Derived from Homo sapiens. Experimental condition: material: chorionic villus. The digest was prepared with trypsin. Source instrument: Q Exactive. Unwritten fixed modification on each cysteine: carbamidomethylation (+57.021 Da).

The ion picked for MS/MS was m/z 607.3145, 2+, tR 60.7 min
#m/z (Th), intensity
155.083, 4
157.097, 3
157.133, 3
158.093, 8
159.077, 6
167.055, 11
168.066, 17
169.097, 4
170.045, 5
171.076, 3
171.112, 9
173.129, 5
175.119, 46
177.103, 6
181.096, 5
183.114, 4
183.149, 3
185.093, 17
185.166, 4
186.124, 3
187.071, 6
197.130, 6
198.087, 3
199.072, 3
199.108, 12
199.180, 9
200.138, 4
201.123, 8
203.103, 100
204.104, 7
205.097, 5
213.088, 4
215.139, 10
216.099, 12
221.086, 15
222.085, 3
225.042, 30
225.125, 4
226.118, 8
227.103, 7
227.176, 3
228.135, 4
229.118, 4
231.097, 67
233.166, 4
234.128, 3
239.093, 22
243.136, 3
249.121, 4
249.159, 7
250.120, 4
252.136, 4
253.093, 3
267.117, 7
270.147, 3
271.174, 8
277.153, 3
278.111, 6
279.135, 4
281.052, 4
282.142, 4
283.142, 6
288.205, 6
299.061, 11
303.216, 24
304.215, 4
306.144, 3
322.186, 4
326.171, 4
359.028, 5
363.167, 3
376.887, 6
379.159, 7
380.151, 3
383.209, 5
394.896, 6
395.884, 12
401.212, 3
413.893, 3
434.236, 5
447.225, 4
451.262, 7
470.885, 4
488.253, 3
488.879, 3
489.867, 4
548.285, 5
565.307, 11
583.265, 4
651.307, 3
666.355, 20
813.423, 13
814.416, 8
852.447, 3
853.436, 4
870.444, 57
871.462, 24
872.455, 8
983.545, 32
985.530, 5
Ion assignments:
* 175.119 = y1
* 288.205 = y2
* 451.262 = y3
* 565.307 = y4
* 666.355 = y5
* 813.423 = y6
* 870.444 = y7
* 231.097 = b2
* 158.093 = y1-NH3
* 271.174 = y2-NH3
* 434.236 = y3-NH3
* 548.285 = y4-NH3
* 213.088 = b2-H2O
* 326.171 = b3-H2O
* 203.103 = a2
* 171.112 = internal LG
* 177.103 = internal GF-CO
* 198.087 = internal TN-H2O
* 205.097 = internal GF
* 216.099 = internal TN
* 249.121 = internal FT
* 249.159 = internal YI-CO
* 250.120 = internal NY-CO
* 277.153 = internal YI
* 278.111 = internal NY
* 306.144 = internal GFT
* 363.167 = internal FTN
* 379.159 = internal TNY
* 447.225 = internal ELGF
* 204.104 = a2 isotope
Peptide matches:
* TELGFTNYIR, 0.99
PTMs: none
Monoisotopic mass: 1212.6139 Da
Precursor error: +0.5 ppm
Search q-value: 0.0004
Protein match: Protein disulfide-isomerase A5 (PDIA5, Q14554)
Protein positions: 493-502
Protein's organism: Homo sapiens
Precursor neutral mass: 1212.614 Da
Stretches of unproven order: T1-E2